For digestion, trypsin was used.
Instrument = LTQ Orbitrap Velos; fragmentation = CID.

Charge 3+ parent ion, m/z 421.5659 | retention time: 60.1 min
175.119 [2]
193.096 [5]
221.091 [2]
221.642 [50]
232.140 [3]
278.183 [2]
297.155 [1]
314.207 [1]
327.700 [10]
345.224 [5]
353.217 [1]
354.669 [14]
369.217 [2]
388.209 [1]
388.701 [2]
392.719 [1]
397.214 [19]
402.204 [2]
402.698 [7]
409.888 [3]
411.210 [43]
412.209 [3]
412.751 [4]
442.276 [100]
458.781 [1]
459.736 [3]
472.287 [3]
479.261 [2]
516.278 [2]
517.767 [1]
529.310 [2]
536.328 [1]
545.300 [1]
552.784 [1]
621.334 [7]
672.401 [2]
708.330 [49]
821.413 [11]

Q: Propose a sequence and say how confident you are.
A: HQ(+0.98)VINDLPLGR (95%)

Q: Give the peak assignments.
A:
| m/z | ion |
|---|---|
| 175.119 | y1 |
| 232.140 | y2 |
| 345.224 | y3 |
| 442.276 | y4 |
| 221.642 | y4 2+ |
| 278.183 | y5 2+ |
| 392.719 | y7 2+ |
| 479.261 | b4 |
| 297.155 | b5 2+ |
| 708.330 | b6 |
| 354.669 | b6 2+ |
| 821.413 | b7 |
| 411.210 | b7 2+ |
| 459.736 | b8 2+ |
| 516.278 | b9 2+ |
| 402.204 | b7-H2O 2+ |
| 402.698 | b7-NH3 2+ |

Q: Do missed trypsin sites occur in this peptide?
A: Count: 0.

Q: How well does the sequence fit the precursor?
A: We calculate m/z 421.5666, so the error is -1.6 ppm.

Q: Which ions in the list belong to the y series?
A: y1, y2, y3, y4, y5 and y7.

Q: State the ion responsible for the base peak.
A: m/z 442.276 is y4: the last 4 residues (PLGR), charge 1+.